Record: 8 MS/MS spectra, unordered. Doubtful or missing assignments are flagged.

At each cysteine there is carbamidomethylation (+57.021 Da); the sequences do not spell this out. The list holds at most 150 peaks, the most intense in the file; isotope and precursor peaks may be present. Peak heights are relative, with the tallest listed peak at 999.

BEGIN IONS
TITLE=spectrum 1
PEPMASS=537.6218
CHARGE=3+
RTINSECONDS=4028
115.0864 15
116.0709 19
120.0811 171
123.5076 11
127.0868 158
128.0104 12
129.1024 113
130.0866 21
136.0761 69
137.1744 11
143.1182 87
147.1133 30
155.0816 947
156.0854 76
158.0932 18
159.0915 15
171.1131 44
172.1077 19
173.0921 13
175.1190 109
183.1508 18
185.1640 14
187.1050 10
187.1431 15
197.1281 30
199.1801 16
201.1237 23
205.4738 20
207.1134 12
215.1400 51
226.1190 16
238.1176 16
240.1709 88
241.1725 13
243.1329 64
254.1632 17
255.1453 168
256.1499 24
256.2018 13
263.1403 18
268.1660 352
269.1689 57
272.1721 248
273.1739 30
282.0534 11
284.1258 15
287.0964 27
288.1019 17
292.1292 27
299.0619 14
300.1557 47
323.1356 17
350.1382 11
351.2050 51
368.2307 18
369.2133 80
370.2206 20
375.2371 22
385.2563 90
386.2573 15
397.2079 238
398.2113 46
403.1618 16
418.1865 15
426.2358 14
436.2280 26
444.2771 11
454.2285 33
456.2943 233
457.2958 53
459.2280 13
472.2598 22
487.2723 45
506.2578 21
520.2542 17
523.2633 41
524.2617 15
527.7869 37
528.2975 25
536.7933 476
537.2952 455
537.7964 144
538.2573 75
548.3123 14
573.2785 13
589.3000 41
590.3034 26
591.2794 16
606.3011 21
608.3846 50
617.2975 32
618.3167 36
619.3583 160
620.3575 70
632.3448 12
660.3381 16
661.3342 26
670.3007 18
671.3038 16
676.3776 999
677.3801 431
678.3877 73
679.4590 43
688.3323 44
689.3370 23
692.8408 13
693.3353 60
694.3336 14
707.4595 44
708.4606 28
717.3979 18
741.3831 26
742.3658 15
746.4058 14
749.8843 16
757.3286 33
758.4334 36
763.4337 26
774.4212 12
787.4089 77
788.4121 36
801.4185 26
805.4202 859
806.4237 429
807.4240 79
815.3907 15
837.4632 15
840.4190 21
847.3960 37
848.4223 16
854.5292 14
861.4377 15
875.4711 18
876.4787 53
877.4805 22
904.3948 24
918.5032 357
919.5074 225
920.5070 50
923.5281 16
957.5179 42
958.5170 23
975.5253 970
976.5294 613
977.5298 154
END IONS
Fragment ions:
175.1190,y1
436.2280,y3
523.2633,y4
670.3007,y5
757.3286,y6
904.3948,y7
692.8408,y11++
608.3846,b5
707.4595,b6
854.5292,b7
158.0932,y1-NH3
606.3011,y5-CH4SO
693.3353,y6-CH4SO
923.5281,b8-H2O
199.1801,a2
679.4590,a6
120.0811,Imm-F
524.2617,y4 iso1
671.3038,y5 iso1
694.3336,y6-CH4SO iso1
708.4606,b6 iso1
Interpretation: ILRPQVFSM[+15.9949]SFNR
Match probability: 0.90
Next best: n/a
Calculated monoisotopic mass: 1609.8399 Da | Bond coverage: 8 of 12 | Order taken from the database: R3-Q5, F11-N12

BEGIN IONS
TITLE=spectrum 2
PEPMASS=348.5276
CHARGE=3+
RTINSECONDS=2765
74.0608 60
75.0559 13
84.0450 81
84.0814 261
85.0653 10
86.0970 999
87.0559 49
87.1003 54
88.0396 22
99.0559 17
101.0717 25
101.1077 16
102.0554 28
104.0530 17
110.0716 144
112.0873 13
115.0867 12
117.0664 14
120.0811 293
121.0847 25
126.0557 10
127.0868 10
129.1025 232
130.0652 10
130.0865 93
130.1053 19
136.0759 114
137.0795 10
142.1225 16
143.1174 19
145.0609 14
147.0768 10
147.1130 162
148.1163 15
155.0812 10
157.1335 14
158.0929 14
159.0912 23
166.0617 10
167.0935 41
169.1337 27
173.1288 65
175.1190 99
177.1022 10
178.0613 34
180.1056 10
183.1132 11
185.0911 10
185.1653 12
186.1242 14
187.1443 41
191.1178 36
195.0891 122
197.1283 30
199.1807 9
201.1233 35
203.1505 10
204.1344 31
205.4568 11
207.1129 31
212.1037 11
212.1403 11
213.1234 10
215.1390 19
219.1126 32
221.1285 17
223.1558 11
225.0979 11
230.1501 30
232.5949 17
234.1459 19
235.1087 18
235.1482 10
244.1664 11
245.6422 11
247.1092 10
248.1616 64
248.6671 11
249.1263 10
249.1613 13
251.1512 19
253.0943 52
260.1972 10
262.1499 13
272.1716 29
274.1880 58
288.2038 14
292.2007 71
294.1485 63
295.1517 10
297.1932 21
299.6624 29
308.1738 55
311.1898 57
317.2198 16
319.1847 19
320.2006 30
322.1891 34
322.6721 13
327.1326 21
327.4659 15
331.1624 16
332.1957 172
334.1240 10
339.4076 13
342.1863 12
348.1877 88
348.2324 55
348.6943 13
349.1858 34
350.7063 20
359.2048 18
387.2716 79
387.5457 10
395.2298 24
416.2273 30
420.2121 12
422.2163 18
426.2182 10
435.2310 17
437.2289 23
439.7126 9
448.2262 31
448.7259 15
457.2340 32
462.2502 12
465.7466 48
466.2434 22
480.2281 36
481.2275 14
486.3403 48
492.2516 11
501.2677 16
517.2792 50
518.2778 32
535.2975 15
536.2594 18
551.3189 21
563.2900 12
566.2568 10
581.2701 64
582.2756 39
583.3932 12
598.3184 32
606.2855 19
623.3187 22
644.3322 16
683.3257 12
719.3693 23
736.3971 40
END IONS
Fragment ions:
147.1130,y1
74.0608,y1++
248.1616,y2
395.2298,y3
623.3187,y5
736.3971,y6
437.2289,y7++
465.7466,y8++
308.1738,b3
535.2975,b5
129.1025,y1-H2O
130.0865,y1-NH3
230.1501,y2-H2O
492.2516,y4-NH3
606.2855,y5-NH3
719.3693,y6-NH3
457.2340,y8-NH3++
517.2792,b5-H2O
143.1174,a2
167.0935,int. GH-CO
195.0891,int. GH
221.1285,int. FT-CO
223.1558,int. HL-CO
249.1263,int. FT
251.1512,int. HL
422.2163,int. GHLN
84.0814,Imm-K-NH3
86.0970,Imm-L/I
87.0559,Imm-N
101.1077,Imm-K
110.0716,Imm-H
120.0811,Imm-F
87.1003,Imm-L/I iso1
121.0847,Imm-F iso1
130.1053,y1-H2O iso1
148.1163,y1 iso1
518.2778,b5-H2O iso1
Interpretation: LGHLNNFTK
Match probability: 0.99
Next best: n/a
Calculated monoisotopic mass: 1042.5560 Da | Bond coverage: 8 of 8 | Order taken from the database: none

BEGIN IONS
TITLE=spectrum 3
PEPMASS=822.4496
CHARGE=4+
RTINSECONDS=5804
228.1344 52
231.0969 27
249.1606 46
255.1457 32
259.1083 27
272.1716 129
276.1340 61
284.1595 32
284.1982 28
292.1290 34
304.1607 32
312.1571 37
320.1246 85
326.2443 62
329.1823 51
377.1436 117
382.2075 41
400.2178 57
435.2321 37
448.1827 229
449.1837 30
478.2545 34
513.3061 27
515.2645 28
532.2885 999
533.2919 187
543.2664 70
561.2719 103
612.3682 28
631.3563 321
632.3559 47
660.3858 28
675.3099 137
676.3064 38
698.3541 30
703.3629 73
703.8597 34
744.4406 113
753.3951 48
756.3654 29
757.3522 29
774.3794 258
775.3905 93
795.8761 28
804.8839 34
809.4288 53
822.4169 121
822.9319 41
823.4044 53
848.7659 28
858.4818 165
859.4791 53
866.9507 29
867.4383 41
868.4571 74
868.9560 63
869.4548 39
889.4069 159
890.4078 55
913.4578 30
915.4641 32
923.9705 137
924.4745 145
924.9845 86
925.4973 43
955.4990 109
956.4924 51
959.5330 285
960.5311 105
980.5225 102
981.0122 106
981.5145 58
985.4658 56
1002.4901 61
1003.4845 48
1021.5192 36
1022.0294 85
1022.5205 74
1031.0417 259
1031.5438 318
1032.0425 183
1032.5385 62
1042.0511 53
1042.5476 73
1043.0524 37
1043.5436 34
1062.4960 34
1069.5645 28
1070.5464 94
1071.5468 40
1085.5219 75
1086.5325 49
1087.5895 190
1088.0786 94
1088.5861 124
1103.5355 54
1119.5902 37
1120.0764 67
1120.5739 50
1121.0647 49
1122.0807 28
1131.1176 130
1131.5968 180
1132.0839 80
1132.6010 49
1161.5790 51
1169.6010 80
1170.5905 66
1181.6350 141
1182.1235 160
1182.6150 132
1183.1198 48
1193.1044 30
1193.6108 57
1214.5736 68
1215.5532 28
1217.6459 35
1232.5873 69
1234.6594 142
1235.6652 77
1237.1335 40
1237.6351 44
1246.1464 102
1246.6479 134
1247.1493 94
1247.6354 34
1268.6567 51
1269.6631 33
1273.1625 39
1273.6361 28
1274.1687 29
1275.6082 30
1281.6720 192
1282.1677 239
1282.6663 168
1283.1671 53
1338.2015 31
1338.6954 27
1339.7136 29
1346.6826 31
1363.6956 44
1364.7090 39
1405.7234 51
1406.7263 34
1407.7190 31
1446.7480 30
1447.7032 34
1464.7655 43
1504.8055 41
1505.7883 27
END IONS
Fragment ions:
304.1607,y2
698.3541,y5
868.4571,y7
955.4990,y8
478.2545,y8++
1169.6010,y10
1268.6567,y11
1405.7234,y12
703.3629,y12++
1504.8055,y13
809.4288,y14++
866.9507,y15++
923.9705,y16++
980.5225,y17++
1031.0417,y18++
1087.5895,y19++
1131.1176,y20++
1181.6350,y21++
1246.1464,y22++
1281.6720,y23++
1338.2015,y24++
326.2443,b3
612.3682,b6
915.4641,y16-NH3++
1022.0294,y18-H2O++
1237.1335,y22-H2O++
1273.1625,y23-NH3++
284.1982,int. VLA
329.1823,int. TNI
400.2178,int. LATN
703.8597,y12++ iso1
869.4548,y7 iso1
924.4745,y16++ iso1
924.9845,y16++ iso2
1031.5438,y18++ iso1
1032.0425,y18++ iso2
1032.5385,y18++ iso3
1237.6351,y22-H2O++ iso1
1246.6479,y22++ iso1
1247.1493,y22++ iso2
1269.6631,y11 iso1
1282.1677,y23++ iso1
1282.6663,y23++ iso2
1283.1671,y23++ iso3
1338.6954,y24++ iso1
1406.7263,y12 iso1
1407.7190,y12 iso2
Interpretation: IVLATNIAETSITINDIVHVVDSGLHKEER
Match probability: 0.99
Next best: n/a
Calculated monoisotopic mass: 3285.7569 Da | Bond coverage: 20 of 29 | Order taken from the database: I1-L3, A4-N6, V21-D22, G24-L25, H26-E28, E29-R30

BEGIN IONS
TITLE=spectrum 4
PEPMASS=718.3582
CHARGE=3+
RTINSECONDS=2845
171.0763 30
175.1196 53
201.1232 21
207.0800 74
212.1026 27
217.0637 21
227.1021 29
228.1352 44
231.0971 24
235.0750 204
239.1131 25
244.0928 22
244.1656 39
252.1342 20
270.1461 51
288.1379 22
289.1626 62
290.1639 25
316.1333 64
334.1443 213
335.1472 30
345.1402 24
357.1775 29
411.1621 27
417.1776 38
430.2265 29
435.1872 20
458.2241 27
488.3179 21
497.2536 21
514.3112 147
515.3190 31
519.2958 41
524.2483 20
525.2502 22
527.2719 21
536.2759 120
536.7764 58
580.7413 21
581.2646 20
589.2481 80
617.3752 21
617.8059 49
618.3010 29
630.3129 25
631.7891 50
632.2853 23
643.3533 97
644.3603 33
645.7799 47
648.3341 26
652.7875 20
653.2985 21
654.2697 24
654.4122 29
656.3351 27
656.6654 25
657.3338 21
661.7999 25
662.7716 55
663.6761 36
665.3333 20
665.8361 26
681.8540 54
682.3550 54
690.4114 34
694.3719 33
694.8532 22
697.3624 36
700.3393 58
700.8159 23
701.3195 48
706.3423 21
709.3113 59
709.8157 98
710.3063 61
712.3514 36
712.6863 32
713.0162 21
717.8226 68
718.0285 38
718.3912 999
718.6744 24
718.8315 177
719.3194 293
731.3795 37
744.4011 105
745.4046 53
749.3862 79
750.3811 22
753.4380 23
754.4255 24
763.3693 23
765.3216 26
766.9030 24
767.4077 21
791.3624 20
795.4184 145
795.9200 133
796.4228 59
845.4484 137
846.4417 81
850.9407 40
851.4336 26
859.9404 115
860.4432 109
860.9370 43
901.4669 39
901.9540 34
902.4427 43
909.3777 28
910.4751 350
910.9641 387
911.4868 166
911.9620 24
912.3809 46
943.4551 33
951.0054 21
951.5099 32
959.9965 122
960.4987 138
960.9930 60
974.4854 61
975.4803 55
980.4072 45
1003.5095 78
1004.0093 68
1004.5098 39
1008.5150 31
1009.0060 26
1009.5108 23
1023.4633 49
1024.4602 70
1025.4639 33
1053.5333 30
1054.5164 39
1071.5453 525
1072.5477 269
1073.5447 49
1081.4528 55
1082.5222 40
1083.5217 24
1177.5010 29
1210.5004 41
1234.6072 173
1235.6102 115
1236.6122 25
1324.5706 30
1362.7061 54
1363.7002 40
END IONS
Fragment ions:
244.1656,y2
514.3112,y5
643.3533,y6
744.4011,y7
845.4484,y8
974.4854,y9
1071.5453,y10
536.2759,y10++
1234.6072,y11
617.8059,y11++
1362.7061,y12
681.8540,y12++
766.9030,y14++
795.4184,y15++
859.9404,y16++
959.9965,y18++
1003.5095,y19++
235.0750,b2
334.1443,b3
435.1872,b4
791.3624,b8
1082.5222,b10
1053.5333,y10-H2O
1054.5164,y10-NH3
527.2719,y10-H2O++
850.9407,y16-H2O++
901.4669,y17-H2O++
901.9540,y17-NH3++
171.0763,b2-CH4SO
217.0637,b2-H2O
270.1461,b3-CH4SO
316.1333,b3-H2O
417.1776,b4-H2O
207.0800,a2
763.3693,a8
712.3514,precursor-H2O+++
201.1232,int. VT
227.1021,int. PE
228.1352,int. GGI
231.0971,int. TE
244.0928,int. EGG
345.1402,int. TEGG
357.1775,int. EGGI
335.1472,b3 iso1
515.3190,y5 iso1
536.7764,y10++ iso1
644.3603,y6 iso1
682.3550,y12++ iso1
712.6863,precursor-H2O+++ iso1
713.0162,precursor-H2O+++ iso2
745.4046,y7 iso1
767.4077,y14++ iso1
795.9200,y15++ iso1
796.4228,y15++ iso2
860.4432,y16++ iso1
960.4987,y18++ iso1
960.9930,y18++ iso2
975.4803,y9 iso1
1004.0093,y19++ iso1
1004.5098,y19++ iso2
1072.5477,y10 iso1
1073.5447,y10 iso2
1083.5217,b10 iso1
1235.6102,y11 iso1
1236.6122,y11 iso2
1363.7002,y12 iso1
Interpretation: M[+15.9949]SVTEGGIKYPETTEGGRPK
Match probability: 0.99
Next best: n/a
Calculated monoisotopic mass: 2152.0470 Da | Bond coverage: 15 of 19 | Order taken from the database: G7-I8, G16-R18, P19-K20

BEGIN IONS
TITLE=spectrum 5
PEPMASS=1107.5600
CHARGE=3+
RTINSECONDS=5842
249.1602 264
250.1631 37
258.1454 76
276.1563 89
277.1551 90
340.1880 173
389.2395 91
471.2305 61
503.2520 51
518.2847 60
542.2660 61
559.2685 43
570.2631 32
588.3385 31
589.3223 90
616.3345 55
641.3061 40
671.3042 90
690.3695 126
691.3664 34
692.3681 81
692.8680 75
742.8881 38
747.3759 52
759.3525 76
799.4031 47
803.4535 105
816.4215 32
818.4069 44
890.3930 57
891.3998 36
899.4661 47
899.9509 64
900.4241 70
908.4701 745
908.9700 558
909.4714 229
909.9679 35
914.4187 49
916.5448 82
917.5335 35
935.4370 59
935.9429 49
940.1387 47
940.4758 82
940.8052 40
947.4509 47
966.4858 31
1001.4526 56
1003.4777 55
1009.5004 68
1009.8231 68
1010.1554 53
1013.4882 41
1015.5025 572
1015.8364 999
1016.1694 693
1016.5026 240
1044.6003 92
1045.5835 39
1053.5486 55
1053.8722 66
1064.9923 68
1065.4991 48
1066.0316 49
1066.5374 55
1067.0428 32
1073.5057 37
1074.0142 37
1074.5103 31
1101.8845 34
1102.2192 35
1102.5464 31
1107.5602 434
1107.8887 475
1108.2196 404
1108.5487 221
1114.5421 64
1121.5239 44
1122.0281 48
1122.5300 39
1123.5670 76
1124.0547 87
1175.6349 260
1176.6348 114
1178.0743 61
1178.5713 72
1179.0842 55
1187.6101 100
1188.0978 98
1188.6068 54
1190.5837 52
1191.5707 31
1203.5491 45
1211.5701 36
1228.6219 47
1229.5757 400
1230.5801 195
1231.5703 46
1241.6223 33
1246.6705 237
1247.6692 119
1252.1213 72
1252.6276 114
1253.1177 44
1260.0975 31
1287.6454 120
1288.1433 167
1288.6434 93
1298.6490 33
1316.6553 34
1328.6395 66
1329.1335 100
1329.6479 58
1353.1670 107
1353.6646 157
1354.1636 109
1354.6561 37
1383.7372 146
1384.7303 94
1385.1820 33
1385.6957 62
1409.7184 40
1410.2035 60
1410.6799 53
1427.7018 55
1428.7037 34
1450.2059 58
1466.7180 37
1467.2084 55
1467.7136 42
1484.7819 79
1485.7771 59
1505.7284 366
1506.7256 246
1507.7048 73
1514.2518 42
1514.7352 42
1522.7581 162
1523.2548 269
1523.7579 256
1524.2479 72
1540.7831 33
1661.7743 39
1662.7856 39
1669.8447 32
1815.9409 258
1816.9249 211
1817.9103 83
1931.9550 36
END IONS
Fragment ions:
276.1563,y2
389.2395,y3
518.2847,y4
589.3223,y5
690.3695,y6
803.4535,y7
916.5448,y8
1044.6003,y9
1175.6349,y10
1246.6705,y11
1383.7372,y12
692.3681,y12++
1484.7819,y13
742.8881,y13++
816.4215,y14++
1815.9409,y16
908.4701,y16++
1066.0316,y19++
1123.5670,y20++
1187.6101,y21++
1252.1213,y22++
1287.6454,y23++
1353.1670,y24++
1409.7184,y25++
1522.7581,y27++
1015.5025,y27+++
277.1551,b2
503.2520,b4
616.3345,b5
747.3759,b6
818.4069,b7
947.4509,b8
1190.5837,b10
1505.7284,b13
1073.5057,b19++
1466.7180,b26++
258.1454,y2-H2O
899.4661,y16-H2O++
899.9509,y16-NH3++
1114.5421,y20-H2O++
1064.9923,b19-NH3++
1514.2518,b27-H2O++
1514.7352,b27-NH3++
249.1602,a2
588.3385,a5
1101.8845,precursor-NH3+++
1107.5602,precursor+++
340.1880,int. LPE
471.2305,int. PELM
542.2660,int. PELMA
641.3061,int. PSFTHA
671.3042,int. PELMAE
250.1631,a2 iso1
691.3664,y6 iso1
692.8680,y12++ iso1
908.9700,y16++ iso1
909.4714,y16++ iso2
909.9679,y16++ iso3
1015.8364,y27+++ iso1
1016.1694,y27+++ iso2
1016.5026,y27+++ iso3
1065.4991,b19-NH3++ iso1
1066.5374,y19++ iso1
1067.0428,y19++ iso2
1074.0142,b19++ iso1
1074.5103,b19++ iso2
1102.2192,precursor-NH3+++ iso1
1102.5464,precursor-NH3+++ iso2
1107.8887,precursor+++ iso1
1108.2196,precursor+++ iso2
1108.5487,precursor+++ iso3
1176.6348,y10 iso1
1247.6692,y11 iso1
1252.6276,y22++ iso1
1288.1433,y23++ iso1
1288.6434,y23++ iso2
1353.6646,y24++ iso1
1354.1636,y24++ iso2
1354.6561,y24++ iso3
1384.7303,y12 iso1
1467.2084,b26++ iso1
1467.7136,b26++ iso2
1485.7771,y13 iso1
1506.7256,b13 iso1
1523.2548,y27++ iso1
1523.7579,y27++ iso2
1524.2479,y27++ iso3
Interpretation: YLPELMAEKDSLDPSFTHAMQLLTAEIEK
Match probability: 0.99
Next best: n/a
Calculated monoisotopic mass: 3319.6356 Da | Bond coverage: 22 of 28 | Order taken from the database: Y1-L2, P3-E4, S11-D13, P14-S15, E28-K29

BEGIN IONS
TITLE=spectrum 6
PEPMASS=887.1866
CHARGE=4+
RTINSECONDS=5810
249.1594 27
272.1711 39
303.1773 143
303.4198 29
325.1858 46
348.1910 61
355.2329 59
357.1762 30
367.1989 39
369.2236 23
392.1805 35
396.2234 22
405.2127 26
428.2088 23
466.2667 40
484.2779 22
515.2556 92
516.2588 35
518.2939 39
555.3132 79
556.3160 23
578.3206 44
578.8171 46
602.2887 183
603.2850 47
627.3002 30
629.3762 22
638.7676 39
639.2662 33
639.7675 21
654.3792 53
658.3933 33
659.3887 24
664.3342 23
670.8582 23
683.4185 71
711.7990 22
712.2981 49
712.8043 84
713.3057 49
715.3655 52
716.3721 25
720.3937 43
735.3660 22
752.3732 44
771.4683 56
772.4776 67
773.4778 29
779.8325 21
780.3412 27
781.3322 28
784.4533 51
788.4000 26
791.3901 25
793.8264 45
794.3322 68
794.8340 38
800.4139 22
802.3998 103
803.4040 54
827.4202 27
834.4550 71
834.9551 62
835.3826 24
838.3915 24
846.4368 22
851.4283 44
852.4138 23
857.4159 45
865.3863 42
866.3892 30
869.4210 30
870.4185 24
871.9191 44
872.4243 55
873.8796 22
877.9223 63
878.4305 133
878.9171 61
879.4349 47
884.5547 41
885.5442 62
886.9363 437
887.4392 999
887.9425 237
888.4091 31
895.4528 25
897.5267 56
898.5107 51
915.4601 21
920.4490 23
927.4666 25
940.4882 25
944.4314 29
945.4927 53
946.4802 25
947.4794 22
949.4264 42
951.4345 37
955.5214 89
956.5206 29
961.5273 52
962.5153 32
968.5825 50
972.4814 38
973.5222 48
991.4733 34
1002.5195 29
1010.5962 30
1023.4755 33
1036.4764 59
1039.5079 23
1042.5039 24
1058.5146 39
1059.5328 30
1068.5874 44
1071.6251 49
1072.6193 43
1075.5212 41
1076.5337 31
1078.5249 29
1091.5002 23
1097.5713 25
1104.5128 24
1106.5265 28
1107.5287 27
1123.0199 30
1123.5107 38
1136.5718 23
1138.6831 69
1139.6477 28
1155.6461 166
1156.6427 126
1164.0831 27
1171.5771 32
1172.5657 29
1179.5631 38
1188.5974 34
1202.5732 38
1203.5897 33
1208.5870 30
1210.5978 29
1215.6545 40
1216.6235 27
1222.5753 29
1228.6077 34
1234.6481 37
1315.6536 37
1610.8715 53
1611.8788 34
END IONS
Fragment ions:
303.1773,y2
515.2556,y4
602.2887,y5
715.3655,y6
802.3998,y7
949.4264,y8
1036.4764,y9
1222.5753,y10
951.4345,y17++
1123.0199,y20++
1179.5631,y21++
355.2329,b3
518.2939,b4
1075.5212,b10
800.4139,b7-NH3
1058.5146,b10-NH3
1171.5771,b11-NH3
357.1762,int. DGAL
392.1805,int. LYD
405.2127,int. QLY
516.2588,y4 iso1
716.3721,y6 iso1
803.4040,y7 iso1
1076.5337,b10 iso1
Interpretation: LQLYDLASGNLLETIDAHDGALWSM[+15.9949]SLSPDQR
Match probability: 0.90
Next best: n/a
Calculated monoisotopic mass: 3544.7144 Da | Bond coverage: 14 of 31 | Order taken from the database: L1-L3, D5-N10, E13-I15, D16-L22, P29-D30, Q31-R32

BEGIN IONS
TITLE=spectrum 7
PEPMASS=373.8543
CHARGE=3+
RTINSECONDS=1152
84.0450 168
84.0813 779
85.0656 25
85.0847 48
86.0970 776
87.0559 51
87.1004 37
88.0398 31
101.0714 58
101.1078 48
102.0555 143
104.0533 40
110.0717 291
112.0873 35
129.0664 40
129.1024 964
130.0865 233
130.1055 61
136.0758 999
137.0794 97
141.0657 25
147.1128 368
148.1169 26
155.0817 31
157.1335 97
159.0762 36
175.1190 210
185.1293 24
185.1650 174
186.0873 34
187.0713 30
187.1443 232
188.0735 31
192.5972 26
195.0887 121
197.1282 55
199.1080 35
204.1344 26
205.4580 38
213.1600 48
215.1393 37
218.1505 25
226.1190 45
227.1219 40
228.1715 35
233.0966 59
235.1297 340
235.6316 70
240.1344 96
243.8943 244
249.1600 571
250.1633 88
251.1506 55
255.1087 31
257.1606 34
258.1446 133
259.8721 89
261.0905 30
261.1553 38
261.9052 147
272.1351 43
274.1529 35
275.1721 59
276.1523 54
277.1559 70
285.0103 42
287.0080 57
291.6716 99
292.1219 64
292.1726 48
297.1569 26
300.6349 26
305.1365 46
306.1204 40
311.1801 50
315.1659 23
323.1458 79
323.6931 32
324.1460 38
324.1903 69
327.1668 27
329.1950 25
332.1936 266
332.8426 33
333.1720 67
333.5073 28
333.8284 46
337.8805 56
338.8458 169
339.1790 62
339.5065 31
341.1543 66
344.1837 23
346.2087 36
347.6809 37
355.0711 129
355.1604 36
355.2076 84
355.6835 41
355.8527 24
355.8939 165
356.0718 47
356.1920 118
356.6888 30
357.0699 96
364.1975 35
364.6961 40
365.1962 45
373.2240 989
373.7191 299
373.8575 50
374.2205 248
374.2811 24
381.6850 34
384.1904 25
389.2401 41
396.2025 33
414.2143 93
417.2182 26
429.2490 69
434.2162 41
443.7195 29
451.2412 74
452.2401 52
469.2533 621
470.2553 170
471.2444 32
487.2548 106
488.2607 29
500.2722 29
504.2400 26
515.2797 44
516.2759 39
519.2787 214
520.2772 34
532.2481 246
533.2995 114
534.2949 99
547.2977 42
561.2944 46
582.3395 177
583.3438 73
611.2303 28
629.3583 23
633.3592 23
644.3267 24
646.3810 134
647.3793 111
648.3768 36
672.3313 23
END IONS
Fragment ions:
147.1128,y1
276.1523,y2
258.1446,b2
515.2797,b4
644.3267,b5
129.1024,y1-H2O
130.0865,y1-NH3
240.1344,b2-H2O
101.1078,a1
373.8575,precursor+++
84.0450,Imm-E-H2O
84.0813,Imm-K-NH3
102.0555,Imm-E
85.0847,Imm-K-NH3 iso1
130.1055,y1-H2O iso1
148.1169,y1 iso1
Interpretation: KEEKEAEEK
Match probability: 0.40
Next best: PLSCEEKEK (0.05); something unlisted (0.55)
More than one peptide fits the precursor and some of the fragments.

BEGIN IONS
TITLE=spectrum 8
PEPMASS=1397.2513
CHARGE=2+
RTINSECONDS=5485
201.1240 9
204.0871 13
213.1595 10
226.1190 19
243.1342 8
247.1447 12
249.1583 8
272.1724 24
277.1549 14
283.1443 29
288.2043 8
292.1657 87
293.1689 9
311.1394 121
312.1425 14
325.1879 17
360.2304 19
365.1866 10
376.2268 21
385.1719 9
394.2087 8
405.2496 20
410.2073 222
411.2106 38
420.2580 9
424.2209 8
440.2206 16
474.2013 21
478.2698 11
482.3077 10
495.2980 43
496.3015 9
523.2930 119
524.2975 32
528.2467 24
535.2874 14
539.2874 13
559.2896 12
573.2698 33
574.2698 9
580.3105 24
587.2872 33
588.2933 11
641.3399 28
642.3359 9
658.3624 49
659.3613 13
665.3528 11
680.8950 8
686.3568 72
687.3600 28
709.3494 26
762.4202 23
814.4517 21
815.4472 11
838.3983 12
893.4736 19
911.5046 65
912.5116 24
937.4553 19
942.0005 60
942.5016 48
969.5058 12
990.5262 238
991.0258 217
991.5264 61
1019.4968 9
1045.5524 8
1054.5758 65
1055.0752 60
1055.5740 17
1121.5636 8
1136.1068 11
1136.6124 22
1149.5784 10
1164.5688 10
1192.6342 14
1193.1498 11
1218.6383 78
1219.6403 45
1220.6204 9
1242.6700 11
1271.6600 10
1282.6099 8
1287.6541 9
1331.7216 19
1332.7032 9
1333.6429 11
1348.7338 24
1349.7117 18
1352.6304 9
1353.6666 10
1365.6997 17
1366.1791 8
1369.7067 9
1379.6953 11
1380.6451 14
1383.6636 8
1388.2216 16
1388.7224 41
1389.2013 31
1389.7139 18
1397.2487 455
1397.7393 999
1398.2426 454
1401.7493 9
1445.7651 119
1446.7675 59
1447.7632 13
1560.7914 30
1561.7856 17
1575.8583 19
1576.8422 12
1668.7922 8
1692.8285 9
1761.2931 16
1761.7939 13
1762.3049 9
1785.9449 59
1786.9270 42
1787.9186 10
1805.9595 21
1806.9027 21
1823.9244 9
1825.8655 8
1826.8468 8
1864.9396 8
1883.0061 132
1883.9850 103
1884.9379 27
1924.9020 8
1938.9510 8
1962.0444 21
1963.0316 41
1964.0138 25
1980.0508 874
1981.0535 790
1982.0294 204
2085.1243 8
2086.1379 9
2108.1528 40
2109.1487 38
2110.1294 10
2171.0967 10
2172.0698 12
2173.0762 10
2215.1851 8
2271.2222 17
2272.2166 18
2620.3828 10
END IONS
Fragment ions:
580.3105,y4
709.3494,y5
838.3983,y6
1218.6383,y10
1331.7216,y11
1445.7651,y12
1560.7914,y13
1785.9449,y15
893.4736,y15++
1883.0061,y16
942.0005,y16++
1980.0508,y17
990.5262,y17++
2108.1528,y18
1054.5758,y18++
2271.2222,y19
1136.1068,y19++
311.1394,b2
410.2073,b3
523.2930,b4
686.3568,b5
814.4517,b6
911.5046,b7
1348.7338,b11
1575.8583,b13
1962.0444,y17-H2O
1963.0316,y17-NH3
283.1443,a2
495.2980,a4
658.3624,a5
1397.2487,precursor++
213.1595,int. VL
243.1342,int. LE
247.1447,int. FV
249.1583,int. LY-CO
277.1549,int. LY
292.1657,int. YK
325.1879,int. NIP
360.2304,int. FVL
376.2268,int. VLY
405.2496,int. LYK
420.2580,int. KPPP
535.2874,int. PPPKD
293.1689,int. YK iso1
312.1425,b2 iso1
411.2106,b3 iso1
496.3015,a4 iso1
524.2975,b4 iso1
659.3613,a5 iso1
687.3600,b5 iso1
912.5116,b7 iso1
942.5016,y16++ iso1
991.0258,y17++ iso1
991.5264,y17++ iso2
1055.0752,y18++ iso1
1055.5740,y18++ iso2
1136.6124,y19++ iso1
1219.6403,y10 iso1
1397.7393,precursor++ iso1
1398.2426,precursor++ iso2
1446.7675,y12 iso1
1447.7632,y12 iso2
1561.7856,y13 iso1
1981.0535,y17 iso1
2109.1487,y18 iso1
2272.2166,y19 iso1
Interpretation: YFVLYKPPPKDNIPALVEEYLER
Match probability: 0.99
Next best: n/a
Calculated monoisotopic mass: 2792.4789 Da | Bond coverage: 14 of 22 | Order taken from the database: Y1-F2, P9-K10, P14-V17, Y20-R23

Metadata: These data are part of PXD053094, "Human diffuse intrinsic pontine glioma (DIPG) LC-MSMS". Taxon: Homo sapiens. Sample conditions: material: anti-Flag immunoprecipitate from whole-cell lysate; extract: Flag affinity pull-down, SDS-PAGE gel bands. Cleavage enzyme: trypsin. Acquisition details: instrument Q Exactive HF, fragmentation HCD.